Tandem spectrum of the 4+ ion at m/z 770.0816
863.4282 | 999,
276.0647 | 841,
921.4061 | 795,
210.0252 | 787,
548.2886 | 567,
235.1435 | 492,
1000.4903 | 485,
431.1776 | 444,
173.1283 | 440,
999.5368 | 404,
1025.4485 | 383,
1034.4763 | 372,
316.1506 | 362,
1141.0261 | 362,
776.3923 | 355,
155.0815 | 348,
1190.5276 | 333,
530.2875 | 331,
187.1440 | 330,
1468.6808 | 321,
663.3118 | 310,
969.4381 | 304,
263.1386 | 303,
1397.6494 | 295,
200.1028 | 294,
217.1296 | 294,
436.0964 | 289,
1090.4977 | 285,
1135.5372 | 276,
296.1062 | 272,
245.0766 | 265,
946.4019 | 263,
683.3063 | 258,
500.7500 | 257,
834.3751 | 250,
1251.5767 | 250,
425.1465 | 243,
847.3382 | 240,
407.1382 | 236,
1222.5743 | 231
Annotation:
548.2886,y4
663.3118,y5 +D
776.3923,y6 +L
863.4282,y7 +S
1000.4903,y8 +H
500.7500,y8 2+
1397.6494,y11 +FSY
1468.6808,y12 +A
969.4381,y16 2+
200.1028,b3 +AGA
316.1506,int(SLD)
407.1382,int(C(+57.02)YT-H2O)
425.1465,int(C(+57.02)YT)
436.0964,int(C(+57.02)DC(+57.02))
Suggested sequence: AGAC(+57.02)DC(+57.02)YTLQTC(+57.02)HAAFSYHSLDQC(+57.02)LK
Match probability: 0.90
PTMs: carbamidomethylation on C4, carbamidomethylation on C6, carbamidomethylation on C12 and carbamidomethylation on C24
Formula: C129H193N37O43S4
Theoretical neutral mass: 3076.2936 Da
Explained intensity: 35%
Bonds covered: 9 of 25
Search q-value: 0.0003
Protein match: Cysteine-rich motor neuron 1 protein (LOC106613828, A0A1S3T5U8)
Position in protein: 168-193
Residues whose order the peaks leave open: A1-A3, C4-Q10, T11-A14, F16-Y18, Q23-K26

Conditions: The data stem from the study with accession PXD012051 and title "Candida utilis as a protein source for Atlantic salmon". Sample origin: Salmo salar. Recorded for this sample: material: blood plasma. The protease here was trypsin. The measurements were made on Q Exactive.